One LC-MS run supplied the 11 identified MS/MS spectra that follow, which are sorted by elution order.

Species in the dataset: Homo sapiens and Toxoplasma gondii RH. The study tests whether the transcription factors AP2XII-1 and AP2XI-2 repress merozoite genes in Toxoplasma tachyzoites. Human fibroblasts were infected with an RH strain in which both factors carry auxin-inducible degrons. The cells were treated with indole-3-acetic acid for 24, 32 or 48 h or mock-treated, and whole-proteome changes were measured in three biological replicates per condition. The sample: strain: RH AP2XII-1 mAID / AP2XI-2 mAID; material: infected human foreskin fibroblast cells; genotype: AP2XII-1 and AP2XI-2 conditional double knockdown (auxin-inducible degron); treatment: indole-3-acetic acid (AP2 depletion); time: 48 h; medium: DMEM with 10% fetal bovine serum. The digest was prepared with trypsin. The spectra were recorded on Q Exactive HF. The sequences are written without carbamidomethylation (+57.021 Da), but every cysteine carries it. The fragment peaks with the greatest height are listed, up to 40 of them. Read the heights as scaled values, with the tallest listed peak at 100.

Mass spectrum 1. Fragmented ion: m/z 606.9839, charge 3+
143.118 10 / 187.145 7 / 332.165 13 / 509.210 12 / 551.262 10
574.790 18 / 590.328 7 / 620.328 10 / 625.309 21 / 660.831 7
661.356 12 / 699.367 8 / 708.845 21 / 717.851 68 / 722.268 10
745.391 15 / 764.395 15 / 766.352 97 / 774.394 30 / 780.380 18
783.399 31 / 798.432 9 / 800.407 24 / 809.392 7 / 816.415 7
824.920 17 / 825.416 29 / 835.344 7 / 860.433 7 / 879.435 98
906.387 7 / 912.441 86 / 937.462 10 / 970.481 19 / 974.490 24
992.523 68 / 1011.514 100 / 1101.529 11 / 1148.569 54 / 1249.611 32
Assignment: GITINATHVEYETSKR
Conf.: 0.99
Error: +1.5 ppm | Intensity explained: 51% | Bonds covered: 10 of 15
Identified fragments:
143.118 10 "a2+" / 187.145 7 "?" / 332.165 13 "?" / 509.210 12 "?" / 551.262 10 "?"
574.790 18 "y9++" / 590.328 7 "?" / 620.328 10 "y5+" / 625.309 21 "y10++" / 660.831 7 "y11++"
661.356 12 "?" / 699.367 8 "?" / 708.845 21 "y12-H2O++" / 717.851 68 "y12++" / 722.268 10 "?"
745.391 15 "?" / 764.395 15 "?" / 766.352 97 "?" / 774.394 30 "y13++" / 780.380 18 "?"
783.399 31 "y6+" / 798.432 9 "?" / 800.407 24 "?" / 809.392 7 "?" / 816.415 7 "y14-NH3++"
824.920 17 "y14++" / 825.416 29 "y14++ M+1" / 835.344 7 "?" / 860.433 7 "?" / 879.435 98 "?"
906.387 7 "?" / 912.441 86 "y7+" / 937.462 10 "?" / 970.481 19 "?" / 974.490 24 "?"
992.523 68 "?" / 1011.514 100 "y8+" / 1101.529 11 "?" / 1148.569 54 "y9+" / 1249.611 32 "y10+"
Probably mixed in: M[+15.9949]ALICSAVSSR, 2+, precursor 605.80. Ions: 332.165 b3+ | 766.352 y7+ | 879.435 y8+ | 992.523 y9+

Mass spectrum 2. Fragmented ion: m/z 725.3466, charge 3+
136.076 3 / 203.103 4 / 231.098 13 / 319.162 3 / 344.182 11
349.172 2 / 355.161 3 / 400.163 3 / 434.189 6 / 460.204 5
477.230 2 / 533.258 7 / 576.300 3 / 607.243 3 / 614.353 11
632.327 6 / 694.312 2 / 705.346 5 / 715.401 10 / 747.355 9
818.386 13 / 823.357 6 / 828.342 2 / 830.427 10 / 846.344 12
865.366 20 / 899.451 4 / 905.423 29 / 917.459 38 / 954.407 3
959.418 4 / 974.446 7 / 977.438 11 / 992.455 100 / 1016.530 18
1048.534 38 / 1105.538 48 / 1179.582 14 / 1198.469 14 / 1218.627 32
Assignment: M[+15.9949]SGSVETSSIYVSDTPEQIK
Conf.: 0.90
Error: +3.8 ppm | Intensity explained: 19% | Bonds covered: 6 of 19
Identified fragments:
136.076 3 "Y immonium" / 203.103 4 "?" / 231.098 13 "?" / 319.162 3 "?" / 344.182 11 "?"
349.172 2 "?" / 355.161 3 "internal PEQ" / 400.163 3 "?" / 434.189 6 "?" / 460.204 5 "?"
477.230 2 "?" / 533.258 7 "?" / 576.300 3 "?" / 607.243 3 "b6+" / 614.353 11 "y5+"
632.327 6 "?" / 694.312 2 "?" / 705.346 5 "?" / 715.401 10 "y6+" / 747.355 9 "?"
818.386 13 "?" / 823.357 6 "?" / 828.342 2 "?" / 830.427 10 "y7+" / 846.344 12 "?"
865.366 20 "?" / 899.451 4 "y8-H2O+" / 905.423 29 "?" / 917.459 38 "y8+" / 954.407 3 "?"
959.418 4 "?" / 974.446 7 "?" / 977.438 11 "?" / 992.455 100 "?" / 1016.530 18 "y9+"
1048.534 38 "?" / 1105.538 48 "?" / 1179.582 14 "?" / 1198.469 14 "?" / 1218.627 32 "?"
Probably mixed in: TELLSSADVVDGDK, 2+, precursor 724.86. Ions: 231.098 b2+ | 319.162 y3+ | 344.182 b3+ | 434.189 y4+ | 533.258 y5+ | 632.327 y6+ | 747.355 y7+ | 818.386 y8+ | 905.423 y9+ | 992.455 y10+ | 1105.538 y11+ | 1218.627 y12+

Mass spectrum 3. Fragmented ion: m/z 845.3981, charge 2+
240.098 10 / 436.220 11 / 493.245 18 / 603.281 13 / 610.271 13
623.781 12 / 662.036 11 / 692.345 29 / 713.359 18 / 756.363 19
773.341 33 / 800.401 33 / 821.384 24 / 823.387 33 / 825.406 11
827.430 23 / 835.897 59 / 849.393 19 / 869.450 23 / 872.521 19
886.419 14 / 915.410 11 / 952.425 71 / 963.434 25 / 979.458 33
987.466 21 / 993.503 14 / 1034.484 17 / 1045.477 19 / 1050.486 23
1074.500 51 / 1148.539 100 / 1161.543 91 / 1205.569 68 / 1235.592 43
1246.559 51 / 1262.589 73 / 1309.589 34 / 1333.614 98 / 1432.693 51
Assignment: EQVATSSTLYFQCR
Conf.: 0.99
Error: -0.7 ppm | Intensity explained: 34% | Bonds covered: 9 of 13
Identified fragments:
240.098 10 "b2-H2O+" / 436.220 11 "?" / 493.245 18 "?" / 603.281 13 "?" / 610.271 13 "y4+"
623.781 12 "?" / 662.036 11 "?" / 692.345 29 "?" / 713.359 18 "?" / 756.363 19 "?"
773.341 33 "y5+" / 800.401 33 "?" / 821.384 24 "?" / 823.387 33 "?" / 825.406 11 "?"
827.430 23 "?" / 835.897 59 "?" / 849.393 19 "?" / 869.450 23 "?" / 872.521 19 "?"
886.419 14 "y6+" / 915.410 11 "?" / 952.425 71 "?" / 963.434 25 "?" / 979.458 33 "?"
987.466 21 "y7+" / 993.503 14 "?" / 1034.484 17 "?" / 1045.477 19 "?" / 1050.486 23 "?"
1074.500 51 "y8+" / 1148.539 100 "?" / 1161.543 91 "y9+" / 1205.569 68 "?" / 1235.592 43 "?"
1246.559 51 "?" / 1262.589 73 "y10+" / 1309.589 34 "?" / 1333.614 98 "y11+" / 1432.693 51 "y12+"

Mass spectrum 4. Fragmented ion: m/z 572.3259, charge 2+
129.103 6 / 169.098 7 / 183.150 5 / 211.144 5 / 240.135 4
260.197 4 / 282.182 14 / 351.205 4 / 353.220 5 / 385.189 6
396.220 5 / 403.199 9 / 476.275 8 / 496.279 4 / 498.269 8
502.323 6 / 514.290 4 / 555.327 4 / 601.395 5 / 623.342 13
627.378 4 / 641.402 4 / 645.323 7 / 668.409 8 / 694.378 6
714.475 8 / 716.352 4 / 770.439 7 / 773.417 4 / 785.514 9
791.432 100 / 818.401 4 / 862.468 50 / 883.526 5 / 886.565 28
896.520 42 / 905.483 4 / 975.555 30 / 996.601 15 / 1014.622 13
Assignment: APLAPAFSIEK
Conf.: 0.99
Error: +3.2 ppm | Intensity explained: 58% | Bonds covered: 6 of 10
Identified fragments:
129.103 6 "y1-H2O+" / 169.098 7 "b2+" / 183.150 5 "internal PL-CO" / 211.144 5 "internal PL" / 240.135 4 "internal APA"
260.197 4 "?" / 282.182 14 "b3+" / 351.205 4 "?" / 353.220 5 "b4+" / 385.189 6 "?"
396.220 5 "y7++" / 403.199 9 "internal PAFS" / 476.275 8 "y4+" / 496.279 4 "?" / 498.269 8 "?"
502.323 6 "?" / 514.290 4 "?" / 555.327 4 "?" / 601.395 5 "?" / 623.342 13 "y5+"
627.378 4 "?" / 641.402 4 "?" / 645.323 7 "internal PAFSIE" / 668.409 8 "?" / 694.378 6 "y6+"
714.475 8 "?" / 716.352 4 "?" / 770.439 7 "?" / 773.417 4 "y7-H2O+" / 785.514 9 "?"
791.432 100 "y7+" / 818.401 4 "?" / 862.468 50 "y8+" / 883.526 5 "?" / 886.565 28 "?"
896.520 42 "?" / 905.483 4 "?" / 975.555 30 "y9+" / 996.601 15 "?" / 1014.622 13 "?"

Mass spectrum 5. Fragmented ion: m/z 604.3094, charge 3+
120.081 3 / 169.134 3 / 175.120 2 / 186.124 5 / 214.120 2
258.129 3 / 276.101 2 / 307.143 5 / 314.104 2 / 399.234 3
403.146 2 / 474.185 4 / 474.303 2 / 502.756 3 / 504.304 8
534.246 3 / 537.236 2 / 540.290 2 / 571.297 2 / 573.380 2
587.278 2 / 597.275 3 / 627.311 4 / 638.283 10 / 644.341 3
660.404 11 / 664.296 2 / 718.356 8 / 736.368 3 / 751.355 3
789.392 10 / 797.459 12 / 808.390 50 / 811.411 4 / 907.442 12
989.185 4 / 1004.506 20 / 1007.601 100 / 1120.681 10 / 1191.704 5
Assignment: AGM[+15.9949]VLTFAPVGLTTECK
Conf.: 0.99
Error: +3.2 ppm | Intensity explained: 40% | Bonds covered: 9 of 16
Identified fragments:
120.081 3 "F immonium" / 169.134 3 "?" / 175.120 2 "?" / 186.124 5 "?" / 214.120 2 "?"
258.129 3 "?" / 276.101 2 "b3+" / 307.143 5 "y2+" / 314.104 2 "?" / 399.234 3 "?"
403.146 2 "?" / 474.185 4 "?" / 474.303 2 "?" / 502.756 3 "y9++" / 504.304 8 "?"
534.246 3 "?" / 537.236 2 "y4+" / 540.290 2 "?" / 571.297 2 "b6-H2O+" / 573.380 2 "?"
587.278 2 "?" / 597.275 3 "?" / 627.311 4 "?" / 638.283 10 "y5+" / 644.341 3 "?"
660.404 11 "?" / 664.296 2 "?" / 718.356 8 "b7-H2O+" / 736.368 3 "b7+" / 751.355 3 "y6+"
789.392 10 "b8-H2O+" / 797.459 12 "?" / 808.390 50 "y7+" / 811.411 4 "?" / 907.442 12 "y8+"
989.185 4 "?" / 1004.506 20 "y9+" / 1007.601 100 "?" / 1120.681 10 "?" / 1191.704 5 "?"
Probably mixed in: NVDTDAALPLHSVLSVR, 3+, precursor 603.00. Ions: 175.120 y1+ | 214.120 b2+ | 474.303 y4+ | 660.404 y6+ | 797.459 y7+ | 1007.601 y9+ | 1120.681 y10+

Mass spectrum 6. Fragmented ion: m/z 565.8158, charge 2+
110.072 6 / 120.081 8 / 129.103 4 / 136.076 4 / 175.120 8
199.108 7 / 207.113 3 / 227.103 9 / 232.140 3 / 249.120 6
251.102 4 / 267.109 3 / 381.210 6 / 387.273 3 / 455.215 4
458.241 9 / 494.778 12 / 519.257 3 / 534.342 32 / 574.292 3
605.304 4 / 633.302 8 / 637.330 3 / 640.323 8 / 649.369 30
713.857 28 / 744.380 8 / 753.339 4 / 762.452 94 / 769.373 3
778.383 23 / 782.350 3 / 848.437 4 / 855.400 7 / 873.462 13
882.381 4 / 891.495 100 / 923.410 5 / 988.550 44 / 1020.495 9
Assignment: AAPELDFLVR
Conf.: 0.99
Error: +3.4 ppm | Intensity explained: 65% | Bonds covered: 7 of 9
Identified fragments:
110.072 6 "?" / 120.081 8 "F immonium" / 129.103 4 "?" / 136.076 4 "?" / 175.120 8 "y1+"
199.108 7 "internal PE-CO" / 207.113 3 "?" / 227.103 9 "internal PE" / 232.140 3 "?" / 249.120 6 "?"
251.102 4 "?" / 267.109 3 "?" / 381.210 6 "?" / 387.273 3 "y3+" / 455.215 4 "internal PELD"
458.241 9 "?" / 494.778 12 "y8++" / 519.257 3 "?" / 534.342 32 "y4+" / 574.292 3 "?"
605.304 4 "?" / 633.302 8 "?" / 637.330 3 "?" / 640.323 8 "?" / 649.369 30 "y5+"
713.857 28 "?" / 744.380 8 "?" / 753.339 4 "?" / 762.452 94 "y6+" / 769.373 3 "?"
778.383 23 "?" / 782.350 3 "?" / 848.437 4 "?" / 855.400 7 "?" / 873.462 13 "?"
882.381 4 "?" / 891.495 100 "y7+" / 923.410 5 "?" / 988.550 44 "y8+" / 1020.495 9 "?"

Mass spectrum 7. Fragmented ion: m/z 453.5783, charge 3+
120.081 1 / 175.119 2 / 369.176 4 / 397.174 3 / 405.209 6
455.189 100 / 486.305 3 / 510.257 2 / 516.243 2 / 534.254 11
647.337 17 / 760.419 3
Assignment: EGDILALLETER
Conf.: 0.90
Error: +3.1 ppm | Intensity explained: 30% | Bonds covered: 5 of 11
Identified fragments:
120.081 1 "?" / 175.119 2 "y1+" / 369.176 4 "?" / 397.174 3 "b4-H2O+" / 405.209 6 "y3+"
455.189 100 "?" / 486.305 3 "?" / 510.257 2 "b5-H2O+" / 516.243 2 "y4-H2O+" / 534.254 11 "y4+"
647.337 17 "y5+" / 760.419 3 "y6+"

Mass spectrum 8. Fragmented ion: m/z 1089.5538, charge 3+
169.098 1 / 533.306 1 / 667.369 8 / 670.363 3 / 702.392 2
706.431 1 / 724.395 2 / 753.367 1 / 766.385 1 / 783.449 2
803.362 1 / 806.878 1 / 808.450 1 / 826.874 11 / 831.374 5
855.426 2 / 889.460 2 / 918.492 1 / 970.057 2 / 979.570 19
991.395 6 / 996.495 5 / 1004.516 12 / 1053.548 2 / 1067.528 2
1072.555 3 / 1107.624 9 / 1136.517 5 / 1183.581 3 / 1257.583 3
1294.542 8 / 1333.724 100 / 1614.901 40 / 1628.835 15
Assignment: FPQGGNTECFSSLNLPALPEGAPVLHSTAVR
Conf.: 0.90
Error: +6.3 ppm | Intensity explained: 67% | Bonds covered: 8 of 30
Identified fragments:
169.098 1 "internal PA" / 533.306 1 "y5+" / 667.369 8 "y13++" / 670.363 3 "y6+" / 702.392 2 "?"
706.431 1 "?" / 724.395 2 "?" / 753.367 1 "?" / 766.385 1 "?" / 783.449 2 "y7+"
803.362 1 "?" / 806.878 1 "?" / 808.450 1 "?" / 826.874 11 "?" / 831.374 5 "?"
855.426 2 "?" / 889.460 2 "?" / 918.492 1 "?" / 970.057 2 "?" / 979.570 19 "y9+"
991.395 6 "b9+" / 996.495 5 "?" / 1004.516 12 "?" / 1053.548 2 "?" / 1067.528 2 "?"
1072.555 3 "?" / 1107.624 9 "y11+" / 1136.517 5 "?" / 1183.581 3 "?" / 1257.583 3 "?"
1294.542 8 "?" / 1333.724 100 "y13+" / 1614.901 40 "y16+" / 1628.835 15 "?"

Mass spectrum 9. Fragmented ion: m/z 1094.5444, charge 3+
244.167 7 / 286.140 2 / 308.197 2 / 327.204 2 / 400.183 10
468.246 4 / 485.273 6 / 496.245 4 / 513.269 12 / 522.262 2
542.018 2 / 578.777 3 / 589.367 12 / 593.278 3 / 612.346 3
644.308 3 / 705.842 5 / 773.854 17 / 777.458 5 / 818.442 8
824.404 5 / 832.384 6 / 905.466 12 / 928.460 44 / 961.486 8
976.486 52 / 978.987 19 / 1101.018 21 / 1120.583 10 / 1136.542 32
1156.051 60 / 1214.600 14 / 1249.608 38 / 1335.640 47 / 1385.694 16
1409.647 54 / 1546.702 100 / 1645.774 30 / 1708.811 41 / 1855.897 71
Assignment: ADVNIVDQVQGWTPIVHCLCASGGDTSILR
Conf.: 0.90
Error: +4.4 ppm | Intensity explained: 74% | Bonds covered: 14 of 29
Identified fragments:
244.167 7 "?" / 286.140 2 "b3+" / 308.197 2 "?" / 327.204 2 "internal VNI" / 400.183 10 "b4+"
468.246 4 "?" / 485.273 6 "a5+" / 496.245 4 "b5-NH3+" / 513.269 12 "b5+" / 522.262 2 "?"
542.018 2 "?" / 578.777 3 "?" / 589.367 12 "y5+" / 593.278 3 "?" / 612.346 3 "b6+"
644.308 3 "?" / 705.842 5 "?" / 773.854 17 "y14++" / 777.458 5 "?" / 818.442 8 "y8+"
824.404 5 "?" / 832.384 6 "?" / 905.466 12 "y9+" / 928.460 44 "y17++" / 961.486 8 "?"
976.486 52 "?" / 978.987 19 "y18++" / 1101.018 21 "?" / 1120.583 10 "?" / 1136.542 32 "y11+"
1156.051 60 "y21-NH3++" / 1214.600 14 "?" / 1249.608 38 "y12+" / 1335.640 47 "y24++" / 1385.694 16 "?"
1409.647 54 "y13+" / 1546.702 100 "y14+" / 1645.774 30 "y15+" / 1708.811 41 "?" / 1855.897 71 "y17+"

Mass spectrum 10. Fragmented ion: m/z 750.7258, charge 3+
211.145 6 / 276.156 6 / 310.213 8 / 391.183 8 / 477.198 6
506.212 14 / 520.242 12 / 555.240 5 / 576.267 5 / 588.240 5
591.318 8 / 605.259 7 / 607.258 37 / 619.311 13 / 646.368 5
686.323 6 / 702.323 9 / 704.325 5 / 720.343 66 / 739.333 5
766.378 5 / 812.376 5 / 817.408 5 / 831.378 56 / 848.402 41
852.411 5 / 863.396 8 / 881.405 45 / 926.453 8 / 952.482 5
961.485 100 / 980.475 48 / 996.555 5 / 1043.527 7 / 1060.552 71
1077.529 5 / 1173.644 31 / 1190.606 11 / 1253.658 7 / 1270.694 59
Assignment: YLQDVFDVPLVIQLTDDEK
Conf.: 0.99
Error: +3.9 ppm | Intensity explained: 90% | Bonds covered: 14 of 18
Identified fragments:
211.145 6 "internal PL" / 276.156 6 "y2+" / 310.213 8 "internal VPL" / 391.183 8 "y3+" / 477.198 6 "internal DVFD"
506.212 14 "y4+" / 520.242 12 "b4+" / 555.240 5 "?" / 576.267 5 "?" / 588.240 5 "?"
591.318 8 "a5+" / 605.259 7 "?" / 607.258 37 "y5+" / 619.311 13 "b5+" / 646.368 5 "?"
686.323 6 "?" / 702.323 9 "?" / 704.325 5 "?" / 720.343 66 "y6+" / 739.333 5 "?"
766.378 5 "b6+" / 812.376 5 "?" / 817.408 5 "?" / 831.378 56 "y7-NH3+" / 848.402 41 "y7+"
852.411 5 "?" / 863.396 8 "b7-H2O+" / 881.405 45 "b7+" / 926.453 8 "?" / 952.482 5 "a8+"
961.485 100 "y8+" / 980.475 48 "b8+" / 996.555 5 "?" / 1043.527 7 "y9-NH3+" / 1060.552 71 "y9+"
1077.529 5 "b9+" / 1173.644 31 "y10+" / 1190.606 11 "b10+" / 1253.658 7 "y11-NH3+" / 1270.694 59 "y11+"

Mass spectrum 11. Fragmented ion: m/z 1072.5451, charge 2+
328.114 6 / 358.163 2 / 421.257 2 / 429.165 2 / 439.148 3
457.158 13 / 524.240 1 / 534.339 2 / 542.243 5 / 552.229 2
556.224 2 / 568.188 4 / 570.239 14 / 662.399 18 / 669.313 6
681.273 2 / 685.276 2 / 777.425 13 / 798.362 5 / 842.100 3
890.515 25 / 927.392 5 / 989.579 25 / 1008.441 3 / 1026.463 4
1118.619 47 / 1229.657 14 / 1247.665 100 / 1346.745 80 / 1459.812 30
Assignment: VEPDDELVEEVIDQLFVR
Conf.: 0.99
Error: +3.3 ppm | Intensity explained: 94% | Bonds covered: 11 of 17
Identified fragments:
328.114 6 "internal PDD" / 358.163 2 "internal DEL" / 421.257 2 "y3+" / 429.165 2 "?" / 439.148 3 "?"
457.158 13 "internal EPDD" / 524.240 1 "?" / 534.339 2 "y4+" / 542.243 5 "?" / 552.229 2 "?"
556.224 2 "b5+" / 568.188 4 "?" / 570.239 14 "internal PDDEL" / 662.399 18 "y5+" / 669.313 6 "internal PDDELV"
681.273 2 "?" / 685.276 2 "b6+" / 777.425 13 "y6+" / 798.362 5 "b7+" / 842.100 3 "?"
890.515 25 "y7+" / 927.392 5 "?" / 989.579 25 "y8+" / 1008.441 3 "b9-H2O+" / 1026.463 4 "b9+"
1118.619 47 "y9+" / 1229.657 14 "y10-H2O+" / 1247.665 100 "y10+" / 1346.745 80 "y11+" / 1459.812 30 "y12+"